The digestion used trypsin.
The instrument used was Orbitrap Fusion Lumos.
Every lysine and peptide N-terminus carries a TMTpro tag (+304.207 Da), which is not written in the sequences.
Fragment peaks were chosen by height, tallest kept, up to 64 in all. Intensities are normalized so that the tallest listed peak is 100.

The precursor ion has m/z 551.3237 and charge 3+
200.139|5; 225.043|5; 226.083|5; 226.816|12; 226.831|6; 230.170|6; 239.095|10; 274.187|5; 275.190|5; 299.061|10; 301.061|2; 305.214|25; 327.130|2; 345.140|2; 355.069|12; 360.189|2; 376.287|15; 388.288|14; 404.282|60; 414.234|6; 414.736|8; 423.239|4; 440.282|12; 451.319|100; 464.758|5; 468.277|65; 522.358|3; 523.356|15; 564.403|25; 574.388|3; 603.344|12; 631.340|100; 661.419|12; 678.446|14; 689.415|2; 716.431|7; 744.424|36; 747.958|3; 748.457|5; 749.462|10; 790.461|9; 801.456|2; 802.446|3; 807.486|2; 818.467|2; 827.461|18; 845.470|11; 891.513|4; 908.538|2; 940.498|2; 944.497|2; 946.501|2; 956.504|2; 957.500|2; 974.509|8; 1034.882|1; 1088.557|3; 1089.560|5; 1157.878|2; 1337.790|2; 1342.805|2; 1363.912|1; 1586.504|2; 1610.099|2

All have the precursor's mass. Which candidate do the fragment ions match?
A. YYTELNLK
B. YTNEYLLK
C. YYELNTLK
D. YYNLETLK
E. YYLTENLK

Answer: E (YYLTENLK). Matched b and y fragment ions: 7 for A, 4 for B, 5 for C, 5 for D and 11 for E.

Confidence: 0.99
Annotation: 451.32 y1 | 564.40 y2 | 678.45 y3 | 807.49 y4 | 908.54 y5 | 468.28 b1 | 631.34 b2 | 744.42 b3 | 845.47 b4 | 974.51 b5 | 1088.56 b6 | 661.42 y3-NH3 | 790.46 y4-NH3 | 891.51 y5-NH3 | 827.46 b4-H2O | 956.50 b5-H2O | 440.28 a1 | 603.34 a2 | 716.43 a3 | 327.13 internal-TEN-H2O | 345.14 internal-TEN | 305.21 intact tag | 1089.56 b6 isotope